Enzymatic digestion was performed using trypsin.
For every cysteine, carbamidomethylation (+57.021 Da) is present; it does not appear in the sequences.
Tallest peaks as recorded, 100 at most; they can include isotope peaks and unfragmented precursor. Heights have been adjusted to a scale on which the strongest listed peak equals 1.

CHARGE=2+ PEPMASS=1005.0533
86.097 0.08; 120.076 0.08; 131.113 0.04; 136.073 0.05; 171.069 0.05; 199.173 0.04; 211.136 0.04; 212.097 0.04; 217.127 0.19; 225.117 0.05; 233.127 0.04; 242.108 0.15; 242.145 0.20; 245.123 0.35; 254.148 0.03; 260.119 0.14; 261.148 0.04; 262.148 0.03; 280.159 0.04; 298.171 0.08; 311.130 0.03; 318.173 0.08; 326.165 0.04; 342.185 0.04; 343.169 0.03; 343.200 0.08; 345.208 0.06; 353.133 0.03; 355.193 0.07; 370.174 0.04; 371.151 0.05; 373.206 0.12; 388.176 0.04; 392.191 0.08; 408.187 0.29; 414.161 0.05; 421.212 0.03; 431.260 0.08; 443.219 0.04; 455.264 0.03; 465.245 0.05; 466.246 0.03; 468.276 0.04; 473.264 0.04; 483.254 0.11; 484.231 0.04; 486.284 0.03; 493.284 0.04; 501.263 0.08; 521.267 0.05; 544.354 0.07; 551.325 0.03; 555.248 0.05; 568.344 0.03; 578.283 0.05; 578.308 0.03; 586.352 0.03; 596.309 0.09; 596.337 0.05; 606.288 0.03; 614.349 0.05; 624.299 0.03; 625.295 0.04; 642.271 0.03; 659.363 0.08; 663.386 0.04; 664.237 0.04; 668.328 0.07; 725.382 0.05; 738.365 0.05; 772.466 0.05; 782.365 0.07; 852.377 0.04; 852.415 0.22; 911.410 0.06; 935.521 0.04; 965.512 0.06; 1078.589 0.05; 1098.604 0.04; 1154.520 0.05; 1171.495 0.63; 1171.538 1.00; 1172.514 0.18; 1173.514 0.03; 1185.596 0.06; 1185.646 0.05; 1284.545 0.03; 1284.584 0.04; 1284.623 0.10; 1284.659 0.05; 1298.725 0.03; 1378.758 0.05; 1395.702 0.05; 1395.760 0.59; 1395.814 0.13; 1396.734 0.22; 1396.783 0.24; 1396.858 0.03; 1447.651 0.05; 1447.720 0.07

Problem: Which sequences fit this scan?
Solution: LQTSAIPLSYYLDILGNK
Certainty: 0.99

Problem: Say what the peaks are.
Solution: 1395.760: y12, 373.206: int. TSAI, 483.254: b5-H2O, 86.097: imm L/I, 431.260: y4, 501.263: b5, 318.173: y3, 343.200: b3, 659.363: y6, 544.354: y5, 1447.720: b13-H2O, 1185.596: y10, 555.248: int. YYLD, 596.337: b6-H2O, 136.073: imm Y, 614.349: b6, 772.466: y7, 935.521: y8, 326.165: b3-NH3, 1098.604: y9, 484.231: b5-NH3, 586.352: a6, 1298.725: y11, 624.299: int. PLSYY

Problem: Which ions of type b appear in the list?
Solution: b3, b5 and b6.

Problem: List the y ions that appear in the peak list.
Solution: y3, y4, y5, y6, y7, y8, y9, y10, y11 and y12.

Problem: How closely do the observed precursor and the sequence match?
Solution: Computed m/z 1005.0513, giving +2.0 ppm error.

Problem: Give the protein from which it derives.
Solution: Outer membrane protein (C2842_01315, A0AAC8N1D3, Helicobacter pylori), residues 65 to 82 (other genes whose proteins hold it: 30).